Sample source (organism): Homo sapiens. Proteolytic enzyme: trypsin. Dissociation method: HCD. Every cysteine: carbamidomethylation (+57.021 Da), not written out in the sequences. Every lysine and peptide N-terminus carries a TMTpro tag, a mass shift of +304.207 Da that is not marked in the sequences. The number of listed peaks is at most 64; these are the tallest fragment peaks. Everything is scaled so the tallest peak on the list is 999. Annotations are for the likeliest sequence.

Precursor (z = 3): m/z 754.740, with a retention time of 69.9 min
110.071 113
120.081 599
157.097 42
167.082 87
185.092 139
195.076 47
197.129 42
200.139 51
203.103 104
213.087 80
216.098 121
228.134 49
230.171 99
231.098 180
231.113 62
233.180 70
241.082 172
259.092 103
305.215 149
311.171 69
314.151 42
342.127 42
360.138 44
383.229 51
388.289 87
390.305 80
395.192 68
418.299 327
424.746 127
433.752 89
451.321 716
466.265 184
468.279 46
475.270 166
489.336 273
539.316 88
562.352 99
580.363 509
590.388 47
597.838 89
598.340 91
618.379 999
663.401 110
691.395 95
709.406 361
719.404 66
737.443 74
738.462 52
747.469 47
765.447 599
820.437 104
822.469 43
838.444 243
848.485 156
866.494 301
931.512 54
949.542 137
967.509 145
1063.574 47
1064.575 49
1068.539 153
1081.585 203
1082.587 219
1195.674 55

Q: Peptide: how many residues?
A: The peptide has 14 residues.

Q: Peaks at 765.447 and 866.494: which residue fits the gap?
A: Gap 101.047: threonine (T), residue mass 101.048.

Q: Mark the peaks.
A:
y1 +K 451.321
y2 +E 580.363
y3 +E 709.406
y4 +E 838.444
y6 +TE 1068.539
b1 +I 418.299
b2 +A 489.336
b3 +E 618.379
b4 +F 765.447
b5 +T 866.494
b7 +TN 1081.585
y2-H2O 562.352
y3-H2O 691.395
y4-H2O 820.437
b5-H2O 848.485
b7-H2O 1063.574
a1 390.305
a3 590.388
int. TT-H2O 185.092
int. NL-CO 200.139
int. TT 203.103
int. TE-H2O 213.087
int. TN 216.098
int. NL 228.134
int. TE 231.098
int. EE-H2O 241.082
int. EE 259.092
int. TEE 360.138
immonium F 120.081
tag ion 305.215
b7-H2O 13C 1064.575
b7 13C 1082.587

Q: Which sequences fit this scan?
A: IAEFTTNLTEEEEK
Probability correct: 0.99
Alternatives: none

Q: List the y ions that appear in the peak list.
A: y1, y2, y3, y4 and y6.

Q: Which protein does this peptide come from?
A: Myosin-9 (MYH9, P35579), residues 1001 to 1014.